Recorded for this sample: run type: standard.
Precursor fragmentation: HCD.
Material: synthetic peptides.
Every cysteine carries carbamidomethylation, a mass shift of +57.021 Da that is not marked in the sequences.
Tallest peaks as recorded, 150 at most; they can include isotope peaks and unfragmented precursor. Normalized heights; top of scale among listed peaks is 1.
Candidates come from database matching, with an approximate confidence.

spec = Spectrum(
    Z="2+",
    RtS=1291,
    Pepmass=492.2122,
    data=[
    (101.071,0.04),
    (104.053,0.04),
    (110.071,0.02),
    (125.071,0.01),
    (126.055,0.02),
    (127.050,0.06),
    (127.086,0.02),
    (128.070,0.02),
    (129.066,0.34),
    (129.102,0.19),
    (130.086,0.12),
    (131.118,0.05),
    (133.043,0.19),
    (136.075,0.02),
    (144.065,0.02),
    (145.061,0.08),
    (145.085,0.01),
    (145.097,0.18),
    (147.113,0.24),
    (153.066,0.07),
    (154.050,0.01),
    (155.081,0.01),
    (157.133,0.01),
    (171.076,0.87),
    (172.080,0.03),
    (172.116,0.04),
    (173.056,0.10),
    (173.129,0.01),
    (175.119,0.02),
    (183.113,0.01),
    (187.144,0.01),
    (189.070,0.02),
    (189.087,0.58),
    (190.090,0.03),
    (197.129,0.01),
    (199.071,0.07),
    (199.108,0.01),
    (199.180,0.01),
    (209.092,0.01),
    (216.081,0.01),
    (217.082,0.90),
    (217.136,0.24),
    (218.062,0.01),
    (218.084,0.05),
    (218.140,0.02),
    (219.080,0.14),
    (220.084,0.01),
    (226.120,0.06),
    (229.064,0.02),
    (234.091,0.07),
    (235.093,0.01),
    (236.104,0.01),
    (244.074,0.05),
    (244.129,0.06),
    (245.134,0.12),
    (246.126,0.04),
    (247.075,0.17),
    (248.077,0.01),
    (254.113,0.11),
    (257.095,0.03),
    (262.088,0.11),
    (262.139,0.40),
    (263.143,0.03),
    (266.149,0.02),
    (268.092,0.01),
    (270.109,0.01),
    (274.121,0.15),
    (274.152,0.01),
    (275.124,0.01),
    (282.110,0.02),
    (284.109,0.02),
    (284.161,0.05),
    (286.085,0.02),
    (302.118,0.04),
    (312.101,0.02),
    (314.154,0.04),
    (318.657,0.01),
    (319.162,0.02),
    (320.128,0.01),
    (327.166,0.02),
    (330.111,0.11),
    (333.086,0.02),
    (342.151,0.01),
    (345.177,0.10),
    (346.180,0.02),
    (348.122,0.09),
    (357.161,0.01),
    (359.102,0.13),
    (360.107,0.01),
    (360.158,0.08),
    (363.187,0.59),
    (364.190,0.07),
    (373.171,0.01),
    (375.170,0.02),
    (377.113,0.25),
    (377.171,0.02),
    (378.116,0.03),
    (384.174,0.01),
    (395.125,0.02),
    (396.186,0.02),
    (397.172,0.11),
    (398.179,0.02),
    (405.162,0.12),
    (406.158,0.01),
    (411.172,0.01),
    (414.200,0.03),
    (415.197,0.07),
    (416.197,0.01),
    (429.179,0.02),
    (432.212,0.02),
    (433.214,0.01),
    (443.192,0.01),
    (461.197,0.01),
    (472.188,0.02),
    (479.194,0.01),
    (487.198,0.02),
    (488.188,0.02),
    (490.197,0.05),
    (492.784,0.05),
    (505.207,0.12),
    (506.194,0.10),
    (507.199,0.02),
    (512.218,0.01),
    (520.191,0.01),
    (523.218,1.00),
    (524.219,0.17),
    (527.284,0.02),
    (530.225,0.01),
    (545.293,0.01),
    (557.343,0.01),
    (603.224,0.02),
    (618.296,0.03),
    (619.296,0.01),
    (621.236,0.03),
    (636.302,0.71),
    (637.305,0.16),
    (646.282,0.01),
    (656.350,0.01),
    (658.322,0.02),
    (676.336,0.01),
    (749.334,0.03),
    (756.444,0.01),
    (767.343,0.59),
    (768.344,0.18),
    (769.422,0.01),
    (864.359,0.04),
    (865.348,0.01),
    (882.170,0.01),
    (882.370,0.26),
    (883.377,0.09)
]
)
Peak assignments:
147.113: y1+
262.139: y2+
363.187: y3+
523.218: y4+
636.302: y5+
318.657: y5++
767.343: y6+
384.174: y6++
882.370: y7+
217.082: b2+
348.122: b3+
621.236: b5+
129.102: y1-H2O+
130.086: y1-NH3+
244.129: y2-H2O+
345.177: y3-H2O+
505.207: y4-H2O+
506.194: y4-NH3+
618.296: y5-H2O+
749.334: y6-H2O+
375.170: y6-H2O++
864.359: y7-H2O+
865.348: y7-NH3+
199.071: b2-H2O+
330.111: b3-H2O+
443.192: b4-H2O+
603.224: b5-H2O+
189.087: a2+
320.128: a3+
217.136: internal ML-CO
219.080: internal DM-CO
234.091: internal CT-CO
244.074: internal CT-H2O
245.134: internal ML
246.126: internal LC-CO
247.075: internal DM
262.088: internal CT
274.121: internal LC
359.102: internal CTD-H2O
360.158: internal DML
377.113: internal CTD
405.162: internal MLC
490.197: internal LCTD
520.191: internal DMLC
104.053: imm(M)
133.043: imm(C(cam))
190.090: a2+ iso1
218.084: b2+ iso1
218.140: internal ML-CO iso1
220.084: internal DM-CO iso1
235.093: internal CT-CO iso1
248.077: internal DM iso1
263.143: y2+ iso1
275.124: internal LC iso1
346.180: y3-H2O+ iso1
360.107: internal CTD-H2O iso1
364.190: y3+ iso1
378.116: internal CTD iso1
507.199: y4-NH3+ iso1
524.219: y4+ iso1
619.296: y5-H2O+ iso1
637.305: y5+ iso1
768.344: y6+ iso1
883.377: y7+ iso1
Match: TDMLCTDK 0.99
Chemical formula: C38H66N10O16S2
Mass error: -0.1 ppm
Intensity explained: 73%